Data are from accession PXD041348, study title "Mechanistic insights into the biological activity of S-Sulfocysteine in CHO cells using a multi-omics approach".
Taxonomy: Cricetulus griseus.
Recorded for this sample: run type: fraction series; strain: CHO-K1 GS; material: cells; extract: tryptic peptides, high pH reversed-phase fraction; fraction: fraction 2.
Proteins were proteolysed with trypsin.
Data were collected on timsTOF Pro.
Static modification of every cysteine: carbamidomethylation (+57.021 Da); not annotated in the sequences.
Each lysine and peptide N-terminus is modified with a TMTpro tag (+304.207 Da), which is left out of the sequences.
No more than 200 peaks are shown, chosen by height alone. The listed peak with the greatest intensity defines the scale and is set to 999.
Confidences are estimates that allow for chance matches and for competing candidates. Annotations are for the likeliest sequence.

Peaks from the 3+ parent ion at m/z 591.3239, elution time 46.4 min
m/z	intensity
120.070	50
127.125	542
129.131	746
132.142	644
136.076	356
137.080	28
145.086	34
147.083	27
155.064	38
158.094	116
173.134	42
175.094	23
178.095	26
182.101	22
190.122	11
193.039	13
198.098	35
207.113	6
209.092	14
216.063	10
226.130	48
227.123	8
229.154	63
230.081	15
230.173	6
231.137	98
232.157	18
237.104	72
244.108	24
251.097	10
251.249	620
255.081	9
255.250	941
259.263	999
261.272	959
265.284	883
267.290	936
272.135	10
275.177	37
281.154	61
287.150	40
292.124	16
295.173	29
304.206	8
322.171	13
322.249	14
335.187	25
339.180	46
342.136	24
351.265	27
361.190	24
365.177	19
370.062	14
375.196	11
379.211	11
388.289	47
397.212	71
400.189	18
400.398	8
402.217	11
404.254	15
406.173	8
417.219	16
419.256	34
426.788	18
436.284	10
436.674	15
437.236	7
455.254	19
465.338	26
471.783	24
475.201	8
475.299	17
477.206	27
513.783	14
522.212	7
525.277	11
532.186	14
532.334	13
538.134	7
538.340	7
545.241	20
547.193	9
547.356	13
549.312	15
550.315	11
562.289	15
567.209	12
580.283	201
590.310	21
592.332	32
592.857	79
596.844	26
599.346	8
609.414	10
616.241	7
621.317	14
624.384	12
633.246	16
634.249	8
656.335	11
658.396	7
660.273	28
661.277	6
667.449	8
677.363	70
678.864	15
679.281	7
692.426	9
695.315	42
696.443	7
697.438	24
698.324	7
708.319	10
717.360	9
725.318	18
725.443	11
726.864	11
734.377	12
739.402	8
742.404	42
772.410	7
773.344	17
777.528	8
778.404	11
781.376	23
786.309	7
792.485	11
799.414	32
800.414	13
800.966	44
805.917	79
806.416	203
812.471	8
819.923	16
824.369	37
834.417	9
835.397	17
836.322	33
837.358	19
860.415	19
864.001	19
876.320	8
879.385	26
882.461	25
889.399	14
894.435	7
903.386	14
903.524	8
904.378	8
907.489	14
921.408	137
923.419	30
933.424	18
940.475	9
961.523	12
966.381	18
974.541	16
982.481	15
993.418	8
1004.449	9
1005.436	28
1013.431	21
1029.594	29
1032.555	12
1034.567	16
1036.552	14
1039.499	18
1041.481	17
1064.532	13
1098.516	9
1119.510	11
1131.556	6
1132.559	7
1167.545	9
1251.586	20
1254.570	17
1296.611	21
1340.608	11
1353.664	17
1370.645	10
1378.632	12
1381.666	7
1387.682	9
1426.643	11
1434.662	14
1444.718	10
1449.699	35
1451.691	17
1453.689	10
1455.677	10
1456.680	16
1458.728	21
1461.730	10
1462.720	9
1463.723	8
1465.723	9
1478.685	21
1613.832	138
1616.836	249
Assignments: 145.086 [y3++] | 417.219 [y4+] | 580.283 [y5+] | 695.315 [y6+] | 921.408 [y8+] | 677.363 [y9++] | 419.256 [b1+] | 596.844 [b5++] | 742.404 [b7++] | 799.414 [b9++] | 158.094 [y1-NH3+] | 272.135 [y3-NH3+] | 400.189 [y4-NH3+] | 903.386 [y8-H2O+] | 904.378 [y8-NH3+] | 136.076 [immonium Y] | 127.125 [tag reporter] | 129.131 [tag reporter] | 132.142 [tag reporter] | 137.080 [immonium Y isotope]
Proposed sequence: NKPEDYQGGR
ID confidence: probable, 90%
Chemical formula: C64[13C]14H124N18[15N]4O24
Calculated mass: 1770.9510 Da
Bonds covered: 7 of 9
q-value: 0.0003
Protein: Protein disulfide-isomerase A6 (Pdia6, A0A8C2MCQ6)
Protein's organism: Cricetulus griseus
Order taken from the database: P3-E4